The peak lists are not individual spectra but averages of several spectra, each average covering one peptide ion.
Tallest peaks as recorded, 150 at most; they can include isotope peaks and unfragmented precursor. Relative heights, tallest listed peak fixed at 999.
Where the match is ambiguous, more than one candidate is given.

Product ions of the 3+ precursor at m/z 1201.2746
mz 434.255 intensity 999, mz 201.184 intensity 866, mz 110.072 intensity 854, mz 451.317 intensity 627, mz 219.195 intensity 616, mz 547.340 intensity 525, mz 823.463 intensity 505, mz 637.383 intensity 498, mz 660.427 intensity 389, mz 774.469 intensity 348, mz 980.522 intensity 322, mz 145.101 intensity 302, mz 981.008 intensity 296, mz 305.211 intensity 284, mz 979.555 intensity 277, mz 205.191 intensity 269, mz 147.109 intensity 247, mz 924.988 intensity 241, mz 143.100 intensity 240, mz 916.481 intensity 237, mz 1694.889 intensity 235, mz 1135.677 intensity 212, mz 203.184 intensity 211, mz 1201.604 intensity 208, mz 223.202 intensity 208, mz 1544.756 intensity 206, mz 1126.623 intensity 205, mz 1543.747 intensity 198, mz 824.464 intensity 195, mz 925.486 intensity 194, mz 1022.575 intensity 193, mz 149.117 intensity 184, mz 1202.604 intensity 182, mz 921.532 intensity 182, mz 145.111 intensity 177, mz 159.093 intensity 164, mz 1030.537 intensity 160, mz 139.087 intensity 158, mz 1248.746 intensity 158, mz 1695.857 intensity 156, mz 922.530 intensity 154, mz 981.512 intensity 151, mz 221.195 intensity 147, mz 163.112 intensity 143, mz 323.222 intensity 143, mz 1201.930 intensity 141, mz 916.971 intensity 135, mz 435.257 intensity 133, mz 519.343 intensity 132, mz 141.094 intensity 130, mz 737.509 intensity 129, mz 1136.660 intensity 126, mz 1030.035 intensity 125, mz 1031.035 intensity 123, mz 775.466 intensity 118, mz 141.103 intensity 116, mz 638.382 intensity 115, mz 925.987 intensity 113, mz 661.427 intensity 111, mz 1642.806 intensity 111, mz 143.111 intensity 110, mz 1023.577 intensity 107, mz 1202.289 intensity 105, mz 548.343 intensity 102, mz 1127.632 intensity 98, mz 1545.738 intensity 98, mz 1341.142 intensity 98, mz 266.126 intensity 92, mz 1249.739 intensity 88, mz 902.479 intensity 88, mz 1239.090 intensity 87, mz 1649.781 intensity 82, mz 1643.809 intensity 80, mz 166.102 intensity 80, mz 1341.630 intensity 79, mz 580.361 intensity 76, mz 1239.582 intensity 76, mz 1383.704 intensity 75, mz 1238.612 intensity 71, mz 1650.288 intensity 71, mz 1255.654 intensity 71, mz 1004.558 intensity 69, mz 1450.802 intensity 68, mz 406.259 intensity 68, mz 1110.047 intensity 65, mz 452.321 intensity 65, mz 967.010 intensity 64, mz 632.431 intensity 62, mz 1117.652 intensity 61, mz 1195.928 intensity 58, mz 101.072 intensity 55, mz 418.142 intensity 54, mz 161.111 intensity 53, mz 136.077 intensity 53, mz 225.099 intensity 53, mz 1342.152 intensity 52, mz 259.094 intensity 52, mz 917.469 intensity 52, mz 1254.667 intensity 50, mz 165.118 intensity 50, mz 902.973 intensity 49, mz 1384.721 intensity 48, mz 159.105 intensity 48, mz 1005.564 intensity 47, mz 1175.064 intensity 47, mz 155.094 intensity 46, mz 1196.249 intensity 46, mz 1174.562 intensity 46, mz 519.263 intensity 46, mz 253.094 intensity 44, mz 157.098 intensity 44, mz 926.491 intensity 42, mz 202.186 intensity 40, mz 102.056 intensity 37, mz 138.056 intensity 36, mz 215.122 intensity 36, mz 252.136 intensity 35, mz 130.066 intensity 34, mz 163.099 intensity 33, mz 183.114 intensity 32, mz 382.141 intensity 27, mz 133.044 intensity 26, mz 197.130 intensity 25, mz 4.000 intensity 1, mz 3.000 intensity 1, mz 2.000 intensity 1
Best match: [+304.2054]-ELLNFTLLSDEDHQVC[+57.0215]EQFGVWGEK[+304.2054]
Estimated probability: 99%
PTMs: an iTRAQ 8-plex tag on the N-terminus, carbamidomethylation on C16 and an iTRAQ 8-plex tag on K25; Theoretical neutral mass: 3600.8020 Da; Bond coverage: 21 of 24; From protein: Peroxiredoxin Bcp (bcp, P0AE52); Location: 85-109; Order not fixed by the main ion series: S9-D10, E11-D12, G20-V21
Peaks accounted for:
- 101.072: immonium Q
- 102.056: immonium E
- 110.072: immonium H
- 133.044: immonium C(cam)
- 157.098: int. GV
- 159.093: immonium W
- 225.099: int. DH-28
- 253.094: int. DH
- 266.126: int. HQ
- 305.211: cleaved tag
- 382.141: int. EDH
- 406.259: a1
- 418.142: int. C[+57.0215]EQ
- 434.255: b1
- 435.257: b1 iso1
- 451.317: y1
- 452.321: y1 iso1
- 519.343: a2
- 547.340: b2
- 548.343: b2 iso1
- 580.361: y2
- 632.431: a3
- 637.383: y3
- 638.382: y3 iso1
- 660.427: b3
- 661.427: b3 iso1
- 774.469: b4
- 775.466: b4 iso1
- 823.463: y4
- 824.464: y4 iso1
- 916.481: b13^2+
- 916.971: b13^2+ iso1
- 917.469: b13^2+ iso2
- 921.532: b5
- 922.530: b5 iso1
- 979.555: y6
- 980.522: b14^2+
- 981.008: b14^2+ iso1
- 981.512: b14^2+ iso2
- 1004.558: b6-18
- 1005.564: b6-18 iso1
- 1022.575: b6
- 1023.577: b6 iso1
- 1030.035: b15^2+
- 1030.537: b15^2+ iso1
- 1031.035: b15^2+ iso2
- 1110.047: b16^2+
- 1117.652: b7-18
- 1126.623: y7
- 1127.632: y7 iso1
- 1135.677: b7
- 1174.562: b17^2+
- 1175.064: b17^2+ iso1
- 1238.612: b18^2+
- 1248.746: b8
- 1249.739: b8 iso1
- 1254.667: y8
- 1255.654: y8 iso1
- 1341.142: y20^2+
- 1341.630: y20^2+ iso1
- 1342.152: y20^2+ iso2
- 1383.704: y9
- 1384.721: y9 iso1
- 1450.802: b10
- 1543.747: y10
- 1544.756: y10 iso1
- 1545.738: y10 iso2
- 1642.806: y11
- 1643.809: y11 iso1
- 1694.889: b12

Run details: Taxonomy: Escherichia coli. Dissociation method: HCD.